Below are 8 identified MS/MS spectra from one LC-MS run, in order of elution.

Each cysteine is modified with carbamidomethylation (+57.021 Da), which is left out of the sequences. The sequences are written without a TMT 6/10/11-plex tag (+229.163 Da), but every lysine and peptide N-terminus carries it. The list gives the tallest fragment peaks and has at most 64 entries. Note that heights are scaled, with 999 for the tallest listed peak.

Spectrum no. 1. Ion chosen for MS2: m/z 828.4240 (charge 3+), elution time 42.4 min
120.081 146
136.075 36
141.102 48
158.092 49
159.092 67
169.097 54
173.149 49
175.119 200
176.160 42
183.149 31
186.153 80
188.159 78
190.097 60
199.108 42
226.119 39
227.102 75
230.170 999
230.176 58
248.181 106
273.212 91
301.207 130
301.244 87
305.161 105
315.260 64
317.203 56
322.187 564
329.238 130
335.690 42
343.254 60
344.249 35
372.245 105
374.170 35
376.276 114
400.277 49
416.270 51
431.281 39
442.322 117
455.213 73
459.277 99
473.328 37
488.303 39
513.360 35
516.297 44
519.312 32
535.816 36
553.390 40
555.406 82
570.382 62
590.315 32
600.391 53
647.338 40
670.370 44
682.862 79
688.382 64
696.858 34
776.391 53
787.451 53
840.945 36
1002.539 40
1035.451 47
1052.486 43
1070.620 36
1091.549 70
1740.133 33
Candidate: AASMGCNNKPAFPELDFR, 0.99
Elemental formula: C103[13C]8H173N27[15N]2O31S2 | Backbone bonds with an ion: 10 of 17
Annotation:
120.081 146 immonium F
136.075 36 n/a
141.102 48 n/a
158.092 49 y1-NH3
159.092 67 n/a
169.097 54 n/a
173.149 49 n/a
175.119 200 y1
176.160 42 n/a
183.149 31 n/a
186.153 80 n/a
188.159 78 n/a
190.097 60 n/a
199.108 42 n/a
226.119 39 n/a
227.102 75 n/a
230.170 999 intact tag
230.176 58 n/a
248.181 106 n/a
273.212 91 a1
301.207 130 b1
301.244 87 n/a
305.161 105 y2-NH3
315.260 64 n/a
317.203 56 n/a
322.187 564 y2
329.238 130 n/a
335.690 42 n/a
343.254 60 n/a
344.249 35 a2
372.245 105 b2
374.170 35 int(FPE)
376.276 114 n/a
400.277 49 n/a
416.270 51 n/a
431.281 39 a3
442.322 117 n/a
455.213 73 int(PELD)
459.277 99 b3
473.328 37 n/a
488.303 39 n/a
513.360 35 n/a
516.297 44 n/a
519.312 32 n/a
535.816 36 n/a
553.390 40 n/a
555.406 82 n/a
570.382 62 n/a
590.315 32 b4
600.391 53 n/a
647.338 40 b5
670.370 44 n/a
682.862 79 n/a
688.382 64 n/a
696.858 34 b9^2
776.391 53 y6
787.451 53 n/a
840.945 36 n/a
1002.539 40 n/a
1035.451 47 b8
1052.486 43 n/a
1070.620 36 n/a
1091.549 70 y9
1740.133 33 n/a

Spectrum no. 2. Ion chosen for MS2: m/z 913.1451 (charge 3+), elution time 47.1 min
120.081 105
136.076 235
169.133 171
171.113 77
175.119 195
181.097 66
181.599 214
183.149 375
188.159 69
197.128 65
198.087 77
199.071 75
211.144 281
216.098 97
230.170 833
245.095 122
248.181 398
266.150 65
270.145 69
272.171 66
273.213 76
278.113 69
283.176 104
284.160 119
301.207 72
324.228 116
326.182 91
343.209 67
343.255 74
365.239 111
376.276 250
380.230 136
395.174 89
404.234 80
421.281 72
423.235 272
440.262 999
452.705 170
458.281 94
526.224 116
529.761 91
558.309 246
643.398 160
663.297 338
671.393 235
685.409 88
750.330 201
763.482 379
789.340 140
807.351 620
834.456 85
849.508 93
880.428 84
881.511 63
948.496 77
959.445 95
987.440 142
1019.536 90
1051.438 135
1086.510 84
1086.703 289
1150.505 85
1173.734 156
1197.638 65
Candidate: ASCDSGPM(+15.99)VASQQSPLLPLIPPAR, 0.99
Elemental formula: C115[13C]4H198N31[15N]O37S2 | Backbone bonds with an ion: 12 of 23
Annotation:
120.081 105 n/a
136.076 235 n/a
169.133 171 n/a
171.113 77 n/a
175.119 195 y1
181.097 66 n/a
181.599 214 n/a
183.149 375 n/a
188.159 69 n/a
197.128 65 n/a
198.087 77 n/a
199.071 75 n/a
211.144 281 n/a
216.098 97 n/a
230.170 833 intact tag
245.095 122 n/a
248.181 398 n/a
266.150 65 int(PPA)
270.145 69 n/a
272.171 66 n/a
273.213 76 a1
278.113 69 n/a
283.176 104 n/a
284.160 119 n/a
301.207 72 b1
324.228 116 int(PLL)
326.182 91 y3-NH3
343.209 67 y3
343.255 74 n/a
365.239 111 n/a
376.276 250 n/a
380.230 136 n/a
395.174 89 n/a
404.234 80 n/a
421.281 72 int(PLLP)
423.235 272 y4-NH3
440.262 999 y4
452.705 170 n/a
458.281 94 n/a
526.224 116 n/a
529.761 91 n/a
558.309 246 n/a
643.398 160 n/a
663.297 338 b4
671.393 235 n/a
685.409 88 n/a
750.330 201 b5
763.482 379 y7
789.340 140 b6-H2O
807.351 620 b6
834.456 85 n/a
849.508 93 n/a
880.428 84 n/a
881.511 63 n/a
948.496 77 n/a
959.445 95 n/a
987.440 142 b8-CH4SO
1019.536 90 n/a
1051.438 135 b8
1086.510 84 b9-CH4SO
1086.703 289 y10
1150.505 85 b9
1173.734 156 y11
1197.638 65 n/a

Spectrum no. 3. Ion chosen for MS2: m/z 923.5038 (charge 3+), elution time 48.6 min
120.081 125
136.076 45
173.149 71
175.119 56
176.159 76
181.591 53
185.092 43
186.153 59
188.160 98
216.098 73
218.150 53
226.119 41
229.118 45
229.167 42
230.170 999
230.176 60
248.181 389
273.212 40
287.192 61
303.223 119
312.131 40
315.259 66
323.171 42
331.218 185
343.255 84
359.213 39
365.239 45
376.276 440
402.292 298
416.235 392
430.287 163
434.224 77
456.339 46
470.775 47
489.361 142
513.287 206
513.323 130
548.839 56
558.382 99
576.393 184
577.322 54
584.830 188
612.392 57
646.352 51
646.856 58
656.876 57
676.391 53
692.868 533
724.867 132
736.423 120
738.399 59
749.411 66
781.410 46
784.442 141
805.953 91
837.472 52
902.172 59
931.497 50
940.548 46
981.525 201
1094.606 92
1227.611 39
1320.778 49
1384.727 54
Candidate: TVM(+15.99)VGDRLDTDILLGSTCSLK, 0.99
Elemental formula: C112[13C]8H208N28[15N]2O39S2 | Backbone bonds with an ion: 13 of 20 | From protein: Glycerol-3-phosphate phosphatase (Pgp, D3ZDK7)
Annotation:
120.081 125 n/a
136.076 45 n/a
173.149 71 n/a
175.119 56 n/a
176.159 76 n/a
181.591 53 n/a
185.092 43 n/a
186.153 59 n/a
188.160 98 n/a
216.098 73 n/a
218.150 53 n/a
226.119 41 n/a
229.118 45 n/a
229.167 42 n/a
230.170 999 intact tag
230.176 60 n/a
248.181 389 n/a
273.212 40 n/a
287.192 61 n/a
303.223 119 a1
312.131 40 n/a
315.259 66 n/a
323.171 42 n/a
331.218 185 b1
343.255 84 n/a
359.213 39 n/a
365.239 45 n/a
376.276 440 y1
402.292 298 a2
416.235 392 n/a
430.287 163 b2
434.224 77 n/a
456.339 46 n/a
470.775 47 n/a
489.361 142 y2
513.287 206 n/a
513.323 130 b3-CH4SO
548.839 56 n/a
558.382 99 y3-H2O
576.393 184 y3
577.322 54 b3
584.830 188 n/a
612.392 57 b4-CH4SO
646.352 51 n/a
646.856 58 n/a
656.876 57 n/a
676.391 53 b4
692.868 533 n/a
724.867 132 b11^2
736.423 120 y4
738.399 59 n/a
749.411 66 n/a
781.410 46 b12^2
784.442 141 b6-CH4SO
805.953 91 n/a
837.472 52 y5
902.172 59 parent-CH4SO^3
931.497 50 n/a
940.548 46 b7-CH4SO
981.525 201 y7
1094.606 92 y8
1227.611 39 n/a
1320.778 49 y10
1384.727 54 b11-CH4SO

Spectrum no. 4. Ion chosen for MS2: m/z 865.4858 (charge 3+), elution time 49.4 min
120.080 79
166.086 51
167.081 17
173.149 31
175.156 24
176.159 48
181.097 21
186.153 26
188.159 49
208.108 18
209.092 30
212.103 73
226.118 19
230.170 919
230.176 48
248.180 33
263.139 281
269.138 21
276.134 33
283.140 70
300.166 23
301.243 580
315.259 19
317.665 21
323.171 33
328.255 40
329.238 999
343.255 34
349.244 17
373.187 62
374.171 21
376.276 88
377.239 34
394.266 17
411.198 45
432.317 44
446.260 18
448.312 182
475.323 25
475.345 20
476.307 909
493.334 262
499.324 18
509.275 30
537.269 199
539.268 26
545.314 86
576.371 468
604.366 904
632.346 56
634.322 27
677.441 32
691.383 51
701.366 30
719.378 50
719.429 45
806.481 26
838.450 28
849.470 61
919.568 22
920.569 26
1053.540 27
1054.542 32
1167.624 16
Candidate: FCPPPPQIPNAQVIETTVK, 0.90
Elemental formula: C113[13C]8H194N26[15N]2O32S | Backbone bonds with an ion: 9 of 18
Annotation:
120.080 79 immonium F
166.086 51 n/a
167.081 17 n/a
173.149 31 n/a
175.156 24 n/a
176.159 48 n/a
181.097 21 n/a
186.153 26 n/a
188.159 49 n/a
208.108 18 n/a
209.092 30 n/a
212.103 73 n/a
226.118 19 n/a
230.170 919 intact tag
230.176 48 n/a
248.180 33 n/a
263.139 281 n/a
269.138 21 n/a
276.134 33 n/a
283.140 70 n/a
300.166 23 n/a
301.243 580 n/a
315.259 19 n/a
317.665 21 n/a
323.171 33 n/a
328.255 40 n/a
329.238 999 n/a
343.255 34 n/a
349.244 17 a1
373.187 62 n/a
374.171 21 n/a
376.276 88 y1
377.239 34 b1
394.266 17 n/a
411.198 45 n/a
432.317 44 n/a
446.260 18 n/a
448.312 182 n/a
475.323 25 n/a
475.345 20 y2
476.307 909 n/a
493.334 262 n/a
499.324 18 n/a
509.275 30 a2
537.269 199 b2
539.268 26 n/a
545.314 86 n/a
576.371 468 n/a
604.366 904 n/a
632.346 56 n/a
634.322 27 b3
677.441 32 y4
691.383 51 n/a
701.366 30 n/a
719.378 50 n/a
719.429 45 n/a
806.481 26 y5
838.450 28 n/a
849.470 61 n/a
919.568 22 y6
920.569 26 n/a
1053.540 27 b7
1054.542 32 b7 13C
1167.624 16 n/a

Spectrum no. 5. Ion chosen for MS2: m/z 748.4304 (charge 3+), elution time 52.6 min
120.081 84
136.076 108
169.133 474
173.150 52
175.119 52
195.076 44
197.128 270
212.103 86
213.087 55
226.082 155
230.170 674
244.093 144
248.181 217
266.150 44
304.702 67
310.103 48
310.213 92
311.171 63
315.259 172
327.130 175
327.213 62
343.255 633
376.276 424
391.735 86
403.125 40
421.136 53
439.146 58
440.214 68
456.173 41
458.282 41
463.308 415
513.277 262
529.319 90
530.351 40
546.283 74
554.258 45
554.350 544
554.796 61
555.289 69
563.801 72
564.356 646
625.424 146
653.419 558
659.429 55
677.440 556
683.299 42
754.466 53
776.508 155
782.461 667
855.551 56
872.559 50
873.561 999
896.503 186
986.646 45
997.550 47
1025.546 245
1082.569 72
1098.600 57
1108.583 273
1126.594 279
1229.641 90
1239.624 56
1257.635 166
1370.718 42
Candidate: IPNVENETMIPVLTSK, 0.99
Elemental formula: C94[13C]8H173N21[15N]2O30S | Backbone bonds with an ion: 14 of 15 | From protein: Calcium-transporting ATPase type 2C member 1 (Atp2c1, Q64566)
Annotation:
120.081 84 n/a
136.076 108 n/a
169.133 474 int(PV-CO)
173.150 52 n/a
175.119 52 n/a
195.076 44 n/a
197.128 270 int(PV)
212.103 86 int(PN)
213.087 55 n/a
226.082 155 int(EN-H2O)
230.170 674 intact tag
244.093 144 int(EN)
248.181 217 n/a
266.150 44 n/a
304.702 67 n/a
310.103 48 n/a
310.213 92 int(IPV)
311.171 63 int(PNV)
315.259 172 a1
327.130 175 n/a
327.213 62 n/a
343.255 633 b1
376.276 424 y1
391.735 86 n/a
403.125 40 n/a
421.136 53 n/a
439.146 58 n/a
440.214 68 int(PNVE)
456.173 41 n/a
458.282 41 n/a
463.308 415 y2
513.277 262 n/a
529.319 90 n/a
530.351 40 n/a
546.283 74 n/a
554.258 45 int(PNVEN)
554.350 544 b3
554.796 61 n/a
555.289 69 n/a
563.801 72 n/a
564.356 646 y3
625.424 146 a4
653.419 558 b4
659.429 55 y4-H2O
677.440 556 y4
683.299 42 int(PNVENE)
754.466 53 a5
776.508 155 y5
782.461 667 b5
855.551 56 y6-H2O
872.559 50 n/a
873.561 999 y6
896.503 186 b6
986.646 45 y7
997.550 47 a7
1025.546 245 b7
1082.569 72 n/a
1098.600 57 a8
1108.583 273 b8-H2O
1126.594 279 b8
1229.641 90 a9
1239.624 56 b9-H2O
1257.635 166 b9
1370.718 42 b10

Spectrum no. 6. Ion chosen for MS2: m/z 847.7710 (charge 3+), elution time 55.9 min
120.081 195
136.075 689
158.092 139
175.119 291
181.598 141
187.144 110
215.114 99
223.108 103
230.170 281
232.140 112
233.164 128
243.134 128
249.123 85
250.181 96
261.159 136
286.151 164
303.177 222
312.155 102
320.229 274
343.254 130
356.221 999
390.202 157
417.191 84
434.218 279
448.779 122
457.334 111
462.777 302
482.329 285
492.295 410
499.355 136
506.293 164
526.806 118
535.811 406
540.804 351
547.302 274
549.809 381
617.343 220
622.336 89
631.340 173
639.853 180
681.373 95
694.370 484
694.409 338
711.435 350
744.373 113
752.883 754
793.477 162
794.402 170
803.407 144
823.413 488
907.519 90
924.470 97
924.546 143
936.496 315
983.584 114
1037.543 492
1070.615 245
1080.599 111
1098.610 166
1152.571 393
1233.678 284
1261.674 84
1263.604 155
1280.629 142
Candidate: LRPDVNSSYQDTLEFLMAGR, 0.99
Elemental formula: C108[13C]4H178N29[15N]O35S | Backbone bonds with an ion: 17 of 19 | From protein: FERM, ARHGEF and pleckstrin domain-containing protein 1 (Farp1, F1LYQ8)
Annotation:
120.081 195 immonium F
136.075 689 immonium Y
158.092 139 y1-NH3
175.119 291 y1
181.598 141 n/a
187.144 110 n/a
215.114 99 y2-NH3
223.108 103 n/a
230.170 281 intact tag
232.140 112 y2
233.164 128 int(FL-CO)
243.134 128 int(LE)
249.123 85 n/a
250.181 96 b2^2
261.159 136 int(FL)
286.151 164 y3-NH3
303.177 222 y3
312.155 102 int(PDV)
320.229 274 n/a
343.254 130 b1
356.221 999 b4^2
390.202 157 int(LEF)
417.191 84 y4-NH3
434.218 279 y4
448.779 122 n/a
457.334 111 n/a
462.777 302 b6^2
482.329 285 b2-NH3
492.295 410 n/a
499.355 136 b2
506.293 164 b7^2
526.806 118 n/a
535.811 406 n/a
540.804 351 b8-H2O^2
547.302 274 y5
549.809 381 b8^2
617.343 220 n/a
622.336 89 b9-H2O^2
631.340 173 b9^2
639.853 180 n/a
681.373 95 n/a
694.370 484 y6
694.409 338 b4-NH3
711.435 350 b4
744.373 113 b11-NH3^2
752.883 754 b11^2
793.477 162 b5-NH3
794.402 170 b12-H2O^2
803.407 144 b12^2
823.413 488 y7
907.519 90 b6-NH3
924.470 97 b14^2
924.546 143 b6
936.496 315 y8
983.584 114 n/a
1037.543 492 y9
1070.615 245 a8
1080.599 111 b8-H2O
1098.610 166 b8
1152.571 393 y10
1233.678 284 a9
1261.674 84 b9
1263.604 155 y11-NH3
1280.629 142 y11

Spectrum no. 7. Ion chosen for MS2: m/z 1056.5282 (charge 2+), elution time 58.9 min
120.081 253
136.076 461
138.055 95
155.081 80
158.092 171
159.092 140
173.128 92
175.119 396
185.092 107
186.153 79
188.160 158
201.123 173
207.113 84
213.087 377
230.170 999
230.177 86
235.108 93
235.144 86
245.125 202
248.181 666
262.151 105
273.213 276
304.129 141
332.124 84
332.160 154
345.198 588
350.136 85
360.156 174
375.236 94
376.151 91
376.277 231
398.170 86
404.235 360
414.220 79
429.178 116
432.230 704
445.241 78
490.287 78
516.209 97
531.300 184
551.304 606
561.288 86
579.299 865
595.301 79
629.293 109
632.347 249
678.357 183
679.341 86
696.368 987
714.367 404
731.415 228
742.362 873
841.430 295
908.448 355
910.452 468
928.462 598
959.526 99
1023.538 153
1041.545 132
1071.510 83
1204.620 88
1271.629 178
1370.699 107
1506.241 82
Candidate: DSFYVSLYPDFSSLSR, 0.99
Elemental formula: C95[13C]4H143N20[15N]O30 | Backbone bonds with an ion: 12 of 15
Annotation:
120.081 253 immonium F
136.076 461 immonium Y
138.055 95 n/a
155.081 80 n/a
158.092 171 y1-NH3
159.092 140 n/a
173.128 92 int(SL-CO)
175.119 396 y1
185.092 107 int(PD-CO)
186.153 79 n/a
188.160 158 n/a
201.123 173 int(SL)
207.113 84 int(SF-CO)
213.087 377 int(PD)
230.170 999 intact tag
230.177 86 n/a
235.108 93 int(SF)
235.144 86 n/a
245.125 202 y2-NH3
248.181 666 n/a
262.151 105 y2
273.213 276 n/a
304.129 141 n/a
332.124 84 int(DFS-H2O)
332.160 154 n/a
345.198 588 b1
350.136 85 int(DFS)
360.156 174 int(PDF)
375.236 94 y3
376.151 91 int(YPD)
376.277 231 n/a
398.170 86 int(SFY)
404.235 360 a2
414.220 79 b2-H2O
429.178 116 n/a
432.230 704 b2
445.241 78 y4-NH3
490.287 78 n/a
516.209 97 n/a
531.300 184 n/a
551.304 606 a3
561.288 86 b3-H2O
579.299 865 b3
595.301 79 n/a
629.293 109 n/a
632.347 249 n/a
678.357 183 y6-H2O
679.341 86 y6-NH3
696.368 987 y6
714.367 404 a4
731.415 228 n/a
742.362 873 b4
841.430 295 b5
908.448 355 y8
910.452 468 b6-H2O
928.462 598 b6
959.526 99 n/a
1023.538 153 b7-H2O
1041.545 132 b7
1071.510 83 y9
1204.620 88 b8
1271.629 178 y11
1370.699 107 y12
1506.241 82 n/a

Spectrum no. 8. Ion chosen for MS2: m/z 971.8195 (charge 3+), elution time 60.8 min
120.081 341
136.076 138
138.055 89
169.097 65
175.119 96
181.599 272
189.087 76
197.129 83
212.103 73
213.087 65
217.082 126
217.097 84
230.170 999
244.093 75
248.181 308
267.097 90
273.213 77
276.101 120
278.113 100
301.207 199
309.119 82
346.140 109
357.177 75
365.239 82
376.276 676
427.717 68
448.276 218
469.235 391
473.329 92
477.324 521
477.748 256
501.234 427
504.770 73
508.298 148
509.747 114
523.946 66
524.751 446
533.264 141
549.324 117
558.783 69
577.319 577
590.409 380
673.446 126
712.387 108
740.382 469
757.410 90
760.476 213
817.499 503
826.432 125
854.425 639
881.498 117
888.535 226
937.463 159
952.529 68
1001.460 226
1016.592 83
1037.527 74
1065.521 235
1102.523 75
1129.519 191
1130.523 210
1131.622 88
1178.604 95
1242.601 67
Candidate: AFEYNM(+15.99)QIFSELDQAGSM(+15.99)LTK, 0.99
Elemental formula: C123[13C]8H203N27[15N]2O41S2 | Backbone bonds with an ion: 13 of 20 | From protein: Heme oxygenase 2 (Hmox2, P23711)
Annotation:
120.081 341 immonium F
136.076 138 immonium Y
138.055 89 n/a
169.097 65 n/a
175.119 96 n/a
181.599 272 n/a
189.087 76 n/a
197.129 83 n/a
212.103 73 n/a
213.087 65 n/a
217.082 126 n/a
217.097 84 n/a
230.170 999 intact tag
244.093 75 n/a
248.181 308 n/a
267.097 90 n/a
273.213 77 a1
276.101 120 n/a
278.113 100 n/a
301.207 199 b1
309.119 82 n/a
346.140 109 n/a
357.177 75 int(LDQ)
365.239 82 n/a
376.276 676 y1
427.717 68 n/a
448.276 218 b2
469.235 391 n/a
473.329 92 n/a
477.324 521 y2
477.748 256 n/a
501.234 427 n/a
504.770 73 n/a
508.298 148 n/a
509.747 114 n/a
523.946 66 n/a
524.751 446 n/a
533.264 141 n/a
549.324 117 a3
558.783 69 n/a
577.319 577 b3
590.409 380 y3
673.446 126 y4-CH4SO
712.387 108 a4
740.382 469 b4
757.410 90 n/a
760.476 213 y5-CH4SO
817.499 503 y6-CH4SO
826.432 125 a5
854.425 639 b5
881.498 117 y6
888.535 226 y7-CH4SO
937.463 159 b6-CH4SO
952.529 68 y7
1001.460 226 b6
1016.592 83 y8-CH4SO
1037.527 74 n/a
1065.521 235 b7-CH4SO
1102.523 75 n/a
1129.519 191 b7
1130.523 210 b7 13C
1131.622 88 y9-CH4SO
1178.604 95 b8-CH4SO
1242.601 67 b8

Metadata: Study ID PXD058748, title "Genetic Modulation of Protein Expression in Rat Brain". This one is from Rattus norvegicus. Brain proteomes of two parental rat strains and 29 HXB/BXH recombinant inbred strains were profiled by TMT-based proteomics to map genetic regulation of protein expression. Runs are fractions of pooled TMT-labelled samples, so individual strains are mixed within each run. Conditions of this sample: material: whole brain. Protease for the digest: trypsin. Spectra were recorded on Orbitrap Fusion using HCD fragmentation.